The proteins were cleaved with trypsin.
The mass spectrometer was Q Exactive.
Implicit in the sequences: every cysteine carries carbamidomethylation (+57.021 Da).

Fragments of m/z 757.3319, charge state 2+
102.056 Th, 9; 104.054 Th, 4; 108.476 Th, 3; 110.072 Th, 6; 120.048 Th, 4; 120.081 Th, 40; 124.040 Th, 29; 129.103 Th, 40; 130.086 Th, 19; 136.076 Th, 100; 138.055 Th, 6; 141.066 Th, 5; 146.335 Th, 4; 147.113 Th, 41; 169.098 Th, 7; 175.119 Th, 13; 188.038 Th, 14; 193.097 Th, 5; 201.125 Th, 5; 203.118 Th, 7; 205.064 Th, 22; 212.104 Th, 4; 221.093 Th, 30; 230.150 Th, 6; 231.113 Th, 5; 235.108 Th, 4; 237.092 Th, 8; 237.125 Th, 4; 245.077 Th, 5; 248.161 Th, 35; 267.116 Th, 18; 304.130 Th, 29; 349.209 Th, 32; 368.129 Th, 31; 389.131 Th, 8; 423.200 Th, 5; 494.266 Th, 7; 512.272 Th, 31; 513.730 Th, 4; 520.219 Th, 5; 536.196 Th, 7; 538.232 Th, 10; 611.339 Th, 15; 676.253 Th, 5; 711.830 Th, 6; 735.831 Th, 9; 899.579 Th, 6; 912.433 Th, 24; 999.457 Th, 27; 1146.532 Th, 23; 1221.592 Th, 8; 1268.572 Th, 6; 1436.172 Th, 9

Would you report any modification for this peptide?
Yes, this peptide has oxidation on M3.

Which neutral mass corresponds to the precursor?
Neutral mass: 1512.649 Da; formula: (m/z − 1.00728) × 2.

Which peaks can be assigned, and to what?
  136.08 imm. Y
  147.11 y(1)
  129.10 y(1)-H2O
  120.08 imm. F
  248.16 y(2)
  349.21 y(3)
  368.13 b(3)
  512.27 y(4)
  221.09 b(2)
  304.13 b(3)-CH4SO
  999.46 y(9)
  912.43 y(8)
  1146.53 y(10)
  205.06 int(GM[+15.9949])
  130.09 y(1)-NH3
  611.34 y(5)
  538.23 b(5)-CH4SO
  102.06 imm. E
  389.13 int(SGED)
  494.27 y(4)-H2O
  230.15 y(2)-H2O
  193.10 a(2)
  245.08 int(ED)
  235.11 int(FS)
  104.05 imm. M

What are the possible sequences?
YGM[+15.9949]FSGEDVYTTK 0.99

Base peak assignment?
The ion imm. Y accounts for m/z 136.076: the immonium ion of tyrosine.

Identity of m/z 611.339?
Identity of m/z 611.339: y(5) - the last 5 residues (VYTTK), charge 1+.

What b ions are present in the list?
b2 and b3.